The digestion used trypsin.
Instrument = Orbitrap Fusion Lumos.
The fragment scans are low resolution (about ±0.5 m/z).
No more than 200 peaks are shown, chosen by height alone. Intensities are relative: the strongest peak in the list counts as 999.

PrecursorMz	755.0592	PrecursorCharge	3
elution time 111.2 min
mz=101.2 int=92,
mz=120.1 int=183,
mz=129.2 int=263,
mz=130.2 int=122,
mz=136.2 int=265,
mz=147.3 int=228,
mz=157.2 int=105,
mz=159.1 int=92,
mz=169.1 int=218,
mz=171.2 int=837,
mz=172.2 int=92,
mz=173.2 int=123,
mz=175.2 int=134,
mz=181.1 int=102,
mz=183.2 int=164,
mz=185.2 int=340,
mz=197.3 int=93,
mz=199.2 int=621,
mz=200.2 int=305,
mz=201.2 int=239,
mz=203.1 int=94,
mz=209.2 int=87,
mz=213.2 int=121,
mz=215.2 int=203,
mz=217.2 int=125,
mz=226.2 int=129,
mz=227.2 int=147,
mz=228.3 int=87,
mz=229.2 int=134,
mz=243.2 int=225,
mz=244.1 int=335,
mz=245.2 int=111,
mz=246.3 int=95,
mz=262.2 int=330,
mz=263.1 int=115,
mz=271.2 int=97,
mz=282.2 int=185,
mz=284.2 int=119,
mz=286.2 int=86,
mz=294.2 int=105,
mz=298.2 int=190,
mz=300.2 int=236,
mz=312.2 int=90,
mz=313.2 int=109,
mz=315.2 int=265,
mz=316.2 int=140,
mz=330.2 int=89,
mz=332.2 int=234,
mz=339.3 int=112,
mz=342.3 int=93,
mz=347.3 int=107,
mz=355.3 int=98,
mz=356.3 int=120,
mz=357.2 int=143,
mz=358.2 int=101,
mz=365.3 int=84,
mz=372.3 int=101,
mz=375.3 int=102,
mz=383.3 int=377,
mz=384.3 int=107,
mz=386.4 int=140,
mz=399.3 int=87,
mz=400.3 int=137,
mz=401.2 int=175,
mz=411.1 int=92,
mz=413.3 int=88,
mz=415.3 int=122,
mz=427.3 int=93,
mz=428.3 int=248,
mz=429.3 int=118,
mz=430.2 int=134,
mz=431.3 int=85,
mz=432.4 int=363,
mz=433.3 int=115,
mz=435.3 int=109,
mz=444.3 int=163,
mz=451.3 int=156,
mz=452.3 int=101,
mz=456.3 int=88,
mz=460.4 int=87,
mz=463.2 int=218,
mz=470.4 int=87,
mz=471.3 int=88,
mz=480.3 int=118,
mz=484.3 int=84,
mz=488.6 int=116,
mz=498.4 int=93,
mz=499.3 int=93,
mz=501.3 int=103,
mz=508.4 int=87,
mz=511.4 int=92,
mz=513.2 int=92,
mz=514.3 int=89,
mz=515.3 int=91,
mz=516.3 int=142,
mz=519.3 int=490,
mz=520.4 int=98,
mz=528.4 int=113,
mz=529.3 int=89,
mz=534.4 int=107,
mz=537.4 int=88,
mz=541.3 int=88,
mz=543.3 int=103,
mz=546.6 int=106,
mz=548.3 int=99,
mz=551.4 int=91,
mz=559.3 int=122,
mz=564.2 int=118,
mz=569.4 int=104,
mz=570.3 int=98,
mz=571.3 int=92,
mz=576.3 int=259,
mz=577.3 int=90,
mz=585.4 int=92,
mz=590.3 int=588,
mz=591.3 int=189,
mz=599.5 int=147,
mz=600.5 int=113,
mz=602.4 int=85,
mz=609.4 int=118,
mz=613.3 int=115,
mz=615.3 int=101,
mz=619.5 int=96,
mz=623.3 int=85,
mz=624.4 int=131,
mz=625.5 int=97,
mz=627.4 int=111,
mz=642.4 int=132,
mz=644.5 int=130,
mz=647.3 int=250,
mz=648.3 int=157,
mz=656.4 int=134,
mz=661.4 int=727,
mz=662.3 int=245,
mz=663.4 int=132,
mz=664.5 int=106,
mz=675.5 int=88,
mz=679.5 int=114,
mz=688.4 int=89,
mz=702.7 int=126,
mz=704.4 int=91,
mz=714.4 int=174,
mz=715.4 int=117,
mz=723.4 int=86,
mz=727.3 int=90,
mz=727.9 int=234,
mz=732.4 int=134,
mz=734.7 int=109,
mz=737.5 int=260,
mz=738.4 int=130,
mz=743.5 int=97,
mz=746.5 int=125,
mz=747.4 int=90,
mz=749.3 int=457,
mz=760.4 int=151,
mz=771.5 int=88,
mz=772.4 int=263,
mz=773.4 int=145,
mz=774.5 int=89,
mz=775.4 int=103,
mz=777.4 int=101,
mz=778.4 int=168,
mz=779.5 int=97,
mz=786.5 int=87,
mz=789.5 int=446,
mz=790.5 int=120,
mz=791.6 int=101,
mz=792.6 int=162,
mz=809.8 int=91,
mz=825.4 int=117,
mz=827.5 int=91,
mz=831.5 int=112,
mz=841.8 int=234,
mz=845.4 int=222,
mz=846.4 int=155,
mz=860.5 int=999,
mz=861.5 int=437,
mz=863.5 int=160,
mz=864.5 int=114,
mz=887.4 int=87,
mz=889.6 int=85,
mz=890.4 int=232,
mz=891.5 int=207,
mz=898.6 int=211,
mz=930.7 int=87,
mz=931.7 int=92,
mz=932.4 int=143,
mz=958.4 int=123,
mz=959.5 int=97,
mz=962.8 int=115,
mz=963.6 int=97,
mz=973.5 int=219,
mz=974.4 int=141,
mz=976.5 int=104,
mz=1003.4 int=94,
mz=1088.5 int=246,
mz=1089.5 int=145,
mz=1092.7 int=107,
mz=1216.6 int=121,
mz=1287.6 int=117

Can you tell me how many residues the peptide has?
22 residues in total.

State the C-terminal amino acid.
Lysine (K).

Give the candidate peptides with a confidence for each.
* VVTTPAYMLAQDIAQAASGIDK 99%

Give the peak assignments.
y1+ 147.3
y2+ 262.2
y3+ 375.3
y4+ 432.4
y5+ 519.3
y6+ 590.3
y7+ 661.4
y8+ 789.5
y9+ 860.5
y11+ 1088.5
y12+ 1216.6
b2+ 199.2
b3+ 300.2
b4+ 401.2
b5+ 498.4
b6+ 569.4
b7+ 732.4
b8+ 863.5
y2-H2O+ 244.1
b3-H2O+ 282.2
b4-H2O+ 383.3
b5-H2O+ 480.3
b6-H2O+ 551.4
b7-H2O+ 714.4
a2+ 171.2
precursor-H2O+++ 749.3
imm(Y) 136.2
b4-H2O+ isotope 384.3
y4+ isotope 433.3
y5+ isotope 520.4
y6+ isotope 591.3
y7+ isotope 662.3
y8+ isotope 790.5
y9+ isotope 861.5
b8+ isotope 864.5
y11+ isotope 1089.5

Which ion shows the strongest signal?
m/z 860.5 corresponds to y9+, i.e. the last 9 residues (AQAASGIDK), charge 1+.

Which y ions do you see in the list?
y1, y2, y3, y4, y5, y6, y7, y8, y9, y11 and y12.

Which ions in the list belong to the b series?
b2, b3, b4, b5, b6, b7 and b8.